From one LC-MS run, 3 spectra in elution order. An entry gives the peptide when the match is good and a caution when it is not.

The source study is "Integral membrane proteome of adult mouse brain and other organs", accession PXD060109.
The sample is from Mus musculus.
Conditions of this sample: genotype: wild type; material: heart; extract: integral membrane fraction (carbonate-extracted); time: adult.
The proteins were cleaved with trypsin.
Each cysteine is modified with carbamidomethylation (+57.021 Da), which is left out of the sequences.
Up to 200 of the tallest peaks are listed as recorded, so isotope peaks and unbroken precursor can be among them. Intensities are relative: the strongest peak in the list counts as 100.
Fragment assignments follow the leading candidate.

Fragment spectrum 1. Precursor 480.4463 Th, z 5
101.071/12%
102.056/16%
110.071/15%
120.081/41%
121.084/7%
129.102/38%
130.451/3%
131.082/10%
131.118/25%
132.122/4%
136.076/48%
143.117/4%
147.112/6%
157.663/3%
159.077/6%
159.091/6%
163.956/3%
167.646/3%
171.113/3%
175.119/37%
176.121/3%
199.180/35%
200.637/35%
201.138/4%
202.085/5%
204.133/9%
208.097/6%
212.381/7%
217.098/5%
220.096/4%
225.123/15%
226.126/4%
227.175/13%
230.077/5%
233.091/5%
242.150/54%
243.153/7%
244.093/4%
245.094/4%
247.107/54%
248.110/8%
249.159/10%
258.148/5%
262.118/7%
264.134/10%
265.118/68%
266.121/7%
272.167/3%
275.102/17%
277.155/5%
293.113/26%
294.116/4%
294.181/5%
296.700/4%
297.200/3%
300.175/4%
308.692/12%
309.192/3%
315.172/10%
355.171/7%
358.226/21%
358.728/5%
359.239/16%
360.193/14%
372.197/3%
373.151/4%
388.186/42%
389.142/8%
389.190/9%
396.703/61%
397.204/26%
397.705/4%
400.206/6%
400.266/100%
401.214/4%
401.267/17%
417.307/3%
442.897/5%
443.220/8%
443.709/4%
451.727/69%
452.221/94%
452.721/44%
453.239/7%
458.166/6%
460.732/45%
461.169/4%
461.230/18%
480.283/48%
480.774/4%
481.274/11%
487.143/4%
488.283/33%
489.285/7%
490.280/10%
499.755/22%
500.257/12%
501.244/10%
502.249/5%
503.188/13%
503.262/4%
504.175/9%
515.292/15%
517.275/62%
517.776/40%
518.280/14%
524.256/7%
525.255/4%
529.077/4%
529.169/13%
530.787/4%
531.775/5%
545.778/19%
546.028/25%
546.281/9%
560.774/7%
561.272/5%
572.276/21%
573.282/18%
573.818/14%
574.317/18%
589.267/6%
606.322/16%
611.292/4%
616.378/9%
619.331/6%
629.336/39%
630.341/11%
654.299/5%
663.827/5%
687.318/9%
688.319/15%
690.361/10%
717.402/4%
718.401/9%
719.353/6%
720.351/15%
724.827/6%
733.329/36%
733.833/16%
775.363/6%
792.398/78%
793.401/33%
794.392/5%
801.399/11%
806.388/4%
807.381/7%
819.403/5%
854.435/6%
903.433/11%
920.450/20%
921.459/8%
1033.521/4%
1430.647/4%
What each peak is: no ion series assigned
Top candidate: no reliable match

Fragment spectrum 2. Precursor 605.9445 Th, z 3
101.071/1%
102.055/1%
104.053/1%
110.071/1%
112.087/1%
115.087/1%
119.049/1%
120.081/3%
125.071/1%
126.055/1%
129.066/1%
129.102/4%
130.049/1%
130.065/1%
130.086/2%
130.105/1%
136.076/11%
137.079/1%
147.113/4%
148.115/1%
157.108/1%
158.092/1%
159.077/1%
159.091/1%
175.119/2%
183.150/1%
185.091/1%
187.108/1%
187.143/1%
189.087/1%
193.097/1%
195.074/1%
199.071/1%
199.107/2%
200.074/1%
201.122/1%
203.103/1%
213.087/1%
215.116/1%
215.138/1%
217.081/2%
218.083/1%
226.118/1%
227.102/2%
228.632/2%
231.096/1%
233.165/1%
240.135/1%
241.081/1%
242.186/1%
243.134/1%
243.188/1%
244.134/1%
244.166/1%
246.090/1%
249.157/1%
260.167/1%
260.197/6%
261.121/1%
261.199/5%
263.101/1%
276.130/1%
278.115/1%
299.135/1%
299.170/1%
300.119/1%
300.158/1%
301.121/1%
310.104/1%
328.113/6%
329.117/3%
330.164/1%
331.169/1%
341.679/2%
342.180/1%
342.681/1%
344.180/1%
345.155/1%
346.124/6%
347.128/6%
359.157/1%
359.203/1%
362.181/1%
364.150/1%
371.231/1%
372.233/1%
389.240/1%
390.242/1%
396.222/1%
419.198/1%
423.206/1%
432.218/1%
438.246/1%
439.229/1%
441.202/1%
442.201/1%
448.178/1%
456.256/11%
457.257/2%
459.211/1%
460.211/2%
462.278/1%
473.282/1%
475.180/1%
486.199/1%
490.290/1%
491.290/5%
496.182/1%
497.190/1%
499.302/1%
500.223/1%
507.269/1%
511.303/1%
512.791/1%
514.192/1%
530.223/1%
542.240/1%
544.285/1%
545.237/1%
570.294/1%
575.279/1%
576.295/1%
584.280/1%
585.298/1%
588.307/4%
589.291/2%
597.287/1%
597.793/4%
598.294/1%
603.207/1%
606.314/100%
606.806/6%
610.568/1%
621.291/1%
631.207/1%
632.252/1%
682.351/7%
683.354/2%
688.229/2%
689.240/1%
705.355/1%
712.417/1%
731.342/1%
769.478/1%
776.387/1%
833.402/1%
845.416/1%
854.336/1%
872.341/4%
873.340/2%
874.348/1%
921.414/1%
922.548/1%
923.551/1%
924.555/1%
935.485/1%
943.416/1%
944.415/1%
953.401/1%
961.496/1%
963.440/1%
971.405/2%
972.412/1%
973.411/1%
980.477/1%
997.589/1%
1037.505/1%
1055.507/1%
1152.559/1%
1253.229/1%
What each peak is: y1 = 175.119; y3 = 359.203; y4 = 456.256; y4 2+ = 228.632; y5 = 585.298; y6 = 682.351; y6 2+ = 341.679; y7 = 845.416; b1 = 126.055; b2 = 241.081; b3 = 328.113; b4 = 514.192; b7 = 872.341; b8 = 971.405; y1-H2O = 157.108; y1-NH3 = 158.092; y4-H2O = 438.246; y4-NH3 = 439.229; b3-H2O = 310.104; b4-H2O = 496.182; b7-H2O = 854.336; b8-H2O = 953.401; a2 = 213.087; a3 = 300.119; a4 = 486.199; a8 = 943.416; int(DKD) = 359.157; int(WDKD) = 545.237; imm. E = 102.055; imm. R-NH3 = 112.087; imm. Y = 136.076; imm. W = 159.091; imm. Y M+1 = 137.079; y6 2+ M+1 = 342.180; y6 2+ M+2 = 342.681; y4 M+1 = 457.257; b4-H2O M+1 = 497.190; y6 M+1 = 683.354; b7 M+1 = 873.340; b7 M+2 = 874.348; a8 M+1 = 944.415; b8 M+1 = 972.412; b8 M+2 = 973.411
Top candidate: (+27.99)-PDSWDKDVYPEPPSR [high, 85%]
Residues whose order the peaks leave open: D5-D7, P13-S14

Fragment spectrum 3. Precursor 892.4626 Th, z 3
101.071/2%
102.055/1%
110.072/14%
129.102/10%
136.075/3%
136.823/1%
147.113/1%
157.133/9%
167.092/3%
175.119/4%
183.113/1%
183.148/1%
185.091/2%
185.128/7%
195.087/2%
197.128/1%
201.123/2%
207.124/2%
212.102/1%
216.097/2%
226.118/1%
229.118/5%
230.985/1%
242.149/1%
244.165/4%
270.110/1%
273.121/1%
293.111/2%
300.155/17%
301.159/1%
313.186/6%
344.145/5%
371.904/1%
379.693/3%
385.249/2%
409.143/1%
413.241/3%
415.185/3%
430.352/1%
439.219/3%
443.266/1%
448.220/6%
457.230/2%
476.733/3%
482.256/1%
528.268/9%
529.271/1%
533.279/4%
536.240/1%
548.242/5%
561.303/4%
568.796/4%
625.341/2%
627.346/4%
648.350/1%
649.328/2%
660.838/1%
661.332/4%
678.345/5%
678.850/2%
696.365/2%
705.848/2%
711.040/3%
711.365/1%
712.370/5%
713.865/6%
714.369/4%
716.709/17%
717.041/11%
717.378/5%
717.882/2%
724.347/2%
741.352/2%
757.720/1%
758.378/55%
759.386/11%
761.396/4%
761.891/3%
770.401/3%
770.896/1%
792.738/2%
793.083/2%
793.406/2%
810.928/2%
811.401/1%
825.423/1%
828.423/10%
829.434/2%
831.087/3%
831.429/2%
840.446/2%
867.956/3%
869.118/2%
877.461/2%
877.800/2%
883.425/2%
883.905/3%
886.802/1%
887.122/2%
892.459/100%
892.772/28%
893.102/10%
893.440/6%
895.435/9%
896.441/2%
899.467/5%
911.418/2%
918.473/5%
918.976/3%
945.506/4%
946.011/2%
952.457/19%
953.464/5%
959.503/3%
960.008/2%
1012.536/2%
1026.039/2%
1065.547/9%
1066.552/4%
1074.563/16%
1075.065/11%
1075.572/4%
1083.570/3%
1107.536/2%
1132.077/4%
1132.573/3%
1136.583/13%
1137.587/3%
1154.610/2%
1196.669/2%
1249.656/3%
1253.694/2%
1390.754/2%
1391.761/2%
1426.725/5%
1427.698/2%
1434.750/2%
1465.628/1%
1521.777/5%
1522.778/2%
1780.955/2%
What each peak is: y1 = 175.119; y6 = 548.242; y7 = 661.332; y8 = 758.378; y8 2+ = 379.693; y9 = 895.435; y9 2+ = 448.220; y10 = 952.457; y10 2+ = 476.733; y11 = 1065.547; y11 2+ = 533.279; y12 = 1136.583; y12 2+ = 568.796; y13 = 1249.656; y13 2+ = 625.341; y16 = 1434.750; y17 = 1521.777; y17 2+ = 761.396; y18 2+ = 810.928; y19 2+ = 867.956; y20 2+ = 918.473; y22 2+ = 1026.039; y23 2+ = 1074.563; y24 2+ = 1132.077; y26 3+ = 831.087; b2 = 185.128; b3 = 300.155; b4 = 413.241; b5 = 528.268; b8 = 840.446; b11 = 1154.610; b14 2+ = 678.345; b15 = 1426.725; b15 2+ = 713.865; b16 2+ = 770.401; b19 = 1780.955; b20 2+ = 959.503; y8-NH3 = 741.352; y9-H2O 2+ = 439.219; a2 = 157.133; precursor-NH3 3+ = 886.802; precursor 3+ = 892.459; int(GH-CO) = 167.092; int(PS) = 185.091; int(GH) = 195.087; int(LD-CO) = 201.123; int(TN) = 216.097; int(LD) = 229.118; int(GAI) = 242.149; int(SGGA) = 273.121; int(PSK) = 313.186; int(DLD) = 344.145; int(LDLD) = 457.230; int(PSKTNV) = 627.346; imm. H = 110.072; b3 M+1 = 301.159; b5 M+1 = 529.271; b14 2+ M+1 = 678.850; b15 2+ M+1 = 714.369; y8 M+1 = 759.386; b16 2+ M+1 = 770.896; y26 3+ M+1 = 831.429; y9 M+1 = 896.441; y20 2+ M+1 = 918.976; y10 M+1 = 953.464; b20 2+ M+1 = 960.008; y11 M+1 = 1066.552; y23 2+ M+1 = 1075.065; y23 2+ M+2 = 1075.572; y24 2+ M+1 = 1132.573; y12 M+1 = 1137.587; y17 M+1 = 1522.778
Top candidate: ALDLDPSKTNVSGGAIALGHPLGGS(+27.99)GSR [low, 45%]; else ALDLDPSKTNVSGGAIALGHPLGGSGS(+27.99)R [low, 45%]
Same sequence; the site is what is uncertain.